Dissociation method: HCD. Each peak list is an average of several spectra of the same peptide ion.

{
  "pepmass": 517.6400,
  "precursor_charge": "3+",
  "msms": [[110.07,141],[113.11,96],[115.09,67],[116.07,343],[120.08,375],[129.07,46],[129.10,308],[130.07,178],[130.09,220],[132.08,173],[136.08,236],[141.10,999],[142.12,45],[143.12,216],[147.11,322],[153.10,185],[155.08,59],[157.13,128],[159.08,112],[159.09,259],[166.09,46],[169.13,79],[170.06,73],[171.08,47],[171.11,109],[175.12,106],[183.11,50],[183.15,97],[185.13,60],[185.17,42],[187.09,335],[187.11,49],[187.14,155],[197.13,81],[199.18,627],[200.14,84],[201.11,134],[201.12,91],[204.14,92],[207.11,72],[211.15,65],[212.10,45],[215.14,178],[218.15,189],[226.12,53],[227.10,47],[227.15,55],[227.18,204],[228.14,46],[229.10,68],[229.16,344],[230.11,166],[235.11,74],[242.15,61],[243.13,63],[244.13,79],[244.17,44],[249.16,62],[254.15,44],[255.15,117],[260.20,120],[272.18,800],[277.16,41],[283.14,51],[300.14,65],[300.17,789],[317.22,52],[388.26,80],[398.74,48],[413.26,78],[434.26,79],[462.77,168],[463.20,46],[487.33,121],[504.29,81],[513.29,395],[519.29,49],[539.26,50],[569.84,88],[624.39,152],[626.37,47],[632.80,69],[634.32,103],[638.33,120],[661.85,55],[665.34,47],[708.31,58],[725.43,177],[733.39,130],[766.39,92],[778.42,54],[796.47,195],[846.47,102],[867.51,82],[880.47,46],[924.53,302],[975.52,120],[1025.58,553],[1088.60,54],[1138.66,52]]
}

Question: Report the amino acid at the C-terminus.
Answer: Lysine (K).

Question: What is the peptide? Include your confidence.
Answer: LWLITGAATHVQLK (very high, 99%)

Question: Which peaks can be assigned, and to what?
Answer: 147.11 y1; 260.20 y2; 388.26 y3; 487.33 y4; 244.17 y4++; 624.39 y5; 725.43 y6; 796.47 y7; 398.74 y7++; 867.51 y8; 434.26 y8++; 924.53 y9; 462.77 y9++; 1025.58 y10; 513.29 y10++; 1138.66 y11; 569.84 y11++; 626.37 y12++; 300.17 b2; 413.26 b3; 129.10 y1-H2O; 130.09 y1-NH3; 504.29 y10-H2O++; 272.18 a2; 212.10 internal TGA-H2O; 226.12 internal AAT-H2O; 230.11 internal TGA; 244.13 internal AAT; 110.07 imm. H; 159.09 imm. W